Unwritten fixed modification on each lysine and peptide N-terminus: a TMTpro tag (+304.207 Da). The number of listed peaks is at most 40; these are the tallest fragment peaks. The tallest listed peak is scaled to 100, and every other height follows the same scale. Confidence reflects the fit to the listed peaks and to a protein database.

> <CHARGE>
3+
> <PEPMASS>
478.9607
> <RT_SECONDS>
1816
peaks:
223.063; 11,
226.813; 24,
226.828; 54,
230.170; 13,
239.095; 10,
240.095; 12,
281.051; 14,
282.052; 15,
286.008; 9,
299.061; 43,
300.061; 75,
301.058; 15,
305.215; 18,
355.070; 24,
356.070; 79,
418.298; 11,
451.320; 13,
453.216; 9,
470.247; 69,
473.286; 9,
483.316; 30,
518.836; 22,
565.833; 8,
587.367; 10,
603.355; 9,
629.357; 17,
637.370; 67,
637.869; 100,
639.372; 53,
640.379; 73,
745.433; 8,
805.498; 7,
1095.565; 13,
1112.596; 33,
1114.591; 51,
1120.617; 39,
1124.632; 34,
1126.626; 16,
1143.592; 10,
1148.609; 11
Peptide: IKDAHSR
Confidence in the match: strong
Alternatives: none in contention
Molecular formula: C50[13C]14H109N15[15N]4O17
Monoisotopic mass: 1433.8600 Da
Intensity explained: 15%
Organism: Bdellovibrio bacteriovorus
Measured neutral mass: 1433.860 Da
Explained peaks:
mz,ion
305.215,tag ion
418.298,b1
453.216,y4-NH3
470.247,y4
473.286,p-NH3 3+
483.316,b3 2+
518.836,b4 2+
587.367,b5 2+

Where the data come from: Source species: Bdellovibrio bacteriovorus HD100. Recorded for this sample: strain: HD100 and K-12 MG1655; material: cell pellet; genotype: wild type; medium: Ca/HEPES buffer. Protein cleavage by trypsin. MS/MS acquired on Orbitrap Fusion Lumos.